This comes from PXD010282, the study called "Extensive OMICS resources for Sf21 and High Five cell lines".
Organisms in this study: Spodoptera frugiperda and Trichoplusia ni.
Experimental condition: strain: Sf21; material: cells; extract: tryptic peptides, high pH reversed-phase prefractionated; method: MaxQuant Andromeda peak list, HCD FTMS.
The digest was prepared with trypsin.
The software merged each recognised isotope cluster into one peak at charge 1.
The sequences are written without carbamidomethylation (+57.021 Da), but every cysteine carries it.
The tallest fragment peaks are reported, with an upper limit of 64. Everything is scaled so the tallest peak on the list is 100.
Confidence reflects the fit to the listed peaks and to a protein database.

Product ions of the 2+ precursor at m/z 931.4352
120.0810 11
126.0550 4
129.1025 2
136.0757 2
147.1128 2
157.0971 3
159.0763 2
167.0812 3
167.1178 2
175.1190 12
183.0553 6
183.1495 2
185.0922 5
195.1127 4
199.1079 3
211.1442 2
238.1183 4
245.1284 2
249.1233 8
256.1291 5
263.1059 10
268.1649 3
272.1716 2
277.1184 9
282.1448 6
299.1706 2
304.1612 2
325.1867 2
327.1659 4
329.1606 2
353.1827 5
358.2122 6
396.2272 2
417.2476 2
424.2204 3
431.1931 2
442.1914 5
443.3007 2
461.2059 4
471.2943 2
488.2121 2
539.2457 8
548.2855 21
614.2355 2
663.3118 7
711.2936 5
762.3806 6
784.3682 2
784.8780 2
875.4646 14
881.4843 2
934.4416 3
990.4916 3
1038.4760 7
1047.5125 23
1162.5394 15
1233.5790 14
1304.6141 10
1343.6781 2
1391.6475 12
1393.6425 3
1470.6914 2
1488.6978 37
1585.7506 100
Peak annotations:
m/z 175.12: y1
m/z 304.16: y2
m/z 417.25: y3
m/z 548.29: y4
m/z 663.31: y5
m/z 762.38: y6
m/z 875.46: y7
m/z 990.49: y8
m/z 1047.51: y9
m/z 1162.54: y10
m/z 1233.58: y11
m/z 1304.61: y12
m/z 1391.65: y13
m/z 1488.70: y14
m/z 1585.75: y15
m/z 277.12: b2
m/z 1470.69: y14-18
m/z 784.37: y15-18^2
m/z 249.12: a2
m/z 157.10: internal PS-28
m/z 159.08: internal SA
m/z 167.08: internal PS-18
m/z 167.12: internal PP-28
m/z 185.09: internal PS
m/z 195.11: internal PP
m/z 238.12: internal PSA-18
m/z 256.13: internal PSA
m/z 282.14: internal PPS
m/z 327.17: internal PSAA
m/z 353.18: internal PPSA
m/z 424.22: internal PPSAA
m/z 442.19: internal PSAAD
m/z 539.25: internal PPSAAD
m/z 120.08: imm(F)
Sequence: FEPPSAADGDLVDMLER (99%)
Molecular formula: C80H124N20O29S
Calculated monoisotopic mass: 1860.8564 Da
Precursor mass error: -0.3 ppm
Precursor neutral mass: 1860.856 Da
Order not fixed by the main ion series: F1-E2